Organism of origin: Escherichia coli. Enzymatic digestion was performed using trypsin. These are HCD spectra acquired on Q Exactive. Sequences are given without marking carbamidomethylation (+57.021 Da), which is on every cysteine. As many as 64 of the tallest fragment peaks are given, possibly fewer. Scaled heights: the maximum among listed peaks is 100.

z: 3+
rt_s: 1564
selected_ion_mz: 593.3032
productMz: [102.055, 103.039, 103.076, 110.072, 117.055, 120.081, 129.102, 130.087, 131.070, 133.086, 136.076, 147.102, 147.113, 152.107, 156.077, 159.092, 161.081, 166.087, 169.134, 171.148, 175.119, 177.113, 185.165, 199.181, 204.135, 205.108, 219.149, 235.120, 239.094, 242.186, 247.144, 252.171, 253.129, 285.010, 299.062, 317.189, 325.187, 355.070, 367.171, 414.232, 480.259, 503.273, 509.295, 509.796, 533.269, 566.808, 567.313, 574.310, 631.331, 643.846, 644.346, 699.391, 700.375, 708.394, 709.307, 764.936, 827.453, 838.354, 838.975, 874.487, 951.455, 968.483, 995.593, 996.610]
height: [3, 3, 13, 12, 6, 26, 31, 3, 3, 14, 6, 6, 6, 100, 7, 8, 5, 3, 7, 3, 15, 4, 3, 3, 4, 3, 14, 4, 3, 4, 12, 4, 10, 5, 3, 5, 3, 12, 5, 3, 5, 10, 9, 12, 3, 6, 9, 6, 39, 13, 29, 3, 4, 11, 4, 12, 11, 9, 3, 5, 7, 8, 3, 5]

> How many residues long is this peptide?
A total of 16 residues.

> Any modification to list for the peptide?
Yes: crotonylation on K10.

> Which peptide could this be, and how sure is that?
AASHLNDELK(cr)GAWAAR (confidence 99%)

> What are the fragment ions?
102.055: immonium E; 110.072: immonium H; 159.092: immonium W; 175.119: y1; 325.187: internal K(cr)GA; 367.171: b4; 414.232: y7^2; 480.259: b5; 503.273: y4; 574.310: y5; 631.331: y6; 827.453: y7; 951.455: b9